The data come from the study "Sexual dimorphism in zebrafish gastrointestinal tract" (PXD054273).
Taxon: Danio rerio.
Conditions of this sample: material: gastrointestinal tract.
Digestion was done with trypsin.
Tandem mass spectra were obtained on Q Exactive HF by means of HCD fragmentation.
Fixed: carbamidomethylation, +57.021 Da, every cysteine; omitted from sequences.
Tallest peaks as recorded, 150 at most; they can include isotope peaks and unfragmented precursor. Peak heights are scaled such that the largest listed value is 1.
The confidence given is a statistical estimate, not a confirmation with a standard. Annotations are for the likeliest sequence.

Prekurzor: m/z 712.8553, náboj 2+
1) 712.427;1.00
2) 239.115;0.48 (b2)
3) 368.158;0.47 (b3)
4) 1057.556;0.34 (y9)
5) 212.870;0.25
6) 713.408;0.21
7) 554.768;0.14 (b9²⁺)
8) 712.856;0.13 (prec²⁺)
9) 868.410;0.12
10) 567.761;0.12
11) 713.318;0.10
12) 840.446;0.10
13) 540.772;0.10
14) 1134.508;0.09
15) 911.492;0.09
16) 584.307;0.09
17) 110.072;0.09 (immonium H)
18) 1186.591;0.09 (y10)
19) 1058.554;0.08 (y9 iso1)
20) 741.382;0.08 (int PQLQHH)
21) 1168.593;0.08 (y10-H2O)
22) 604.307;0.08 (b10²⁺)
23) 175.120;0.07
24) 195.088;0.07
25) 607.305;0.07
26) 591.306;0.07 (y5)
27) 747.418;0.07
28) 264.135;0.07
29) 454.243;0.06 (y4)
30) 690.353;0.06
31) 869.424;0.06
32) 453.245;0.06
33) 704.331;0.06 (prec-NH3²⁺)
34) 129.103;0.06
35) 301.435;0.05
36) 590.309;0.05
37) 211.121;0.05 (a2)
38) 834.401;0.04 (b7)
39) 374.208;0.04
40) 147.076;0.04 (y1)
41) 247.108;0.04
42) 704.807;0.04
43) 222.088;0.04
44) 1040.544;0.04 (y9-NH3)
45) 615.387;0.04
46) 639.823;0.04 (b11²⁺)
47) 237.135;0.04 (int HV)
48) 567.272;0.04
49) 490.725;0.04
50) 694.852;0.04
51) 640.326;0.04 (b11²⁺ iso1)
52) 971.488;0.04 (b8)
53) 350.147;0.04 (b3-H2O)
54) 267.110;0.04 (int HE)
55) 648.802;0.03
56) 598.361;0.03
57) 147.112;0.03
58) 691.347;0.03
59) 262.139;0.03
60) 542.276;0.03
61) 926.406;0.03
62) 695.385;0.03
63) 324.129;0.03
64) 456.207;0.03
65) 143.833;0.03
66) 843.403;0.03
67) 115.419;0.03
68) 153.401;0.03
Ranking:
- THEPQLQHHVAQ	0.99
Mods: none | Monoisotopic mass: 1423.6957 Da | Intensity explained: 42% | Cleavages seen: 7 of 11 | Source protein: UDP-N-acetylhexosamine pyrophosphorylase (uap1, A0A0R4INK2) | Protein's organism: Danio rerio | Measured neutral mass: 1423.696 Da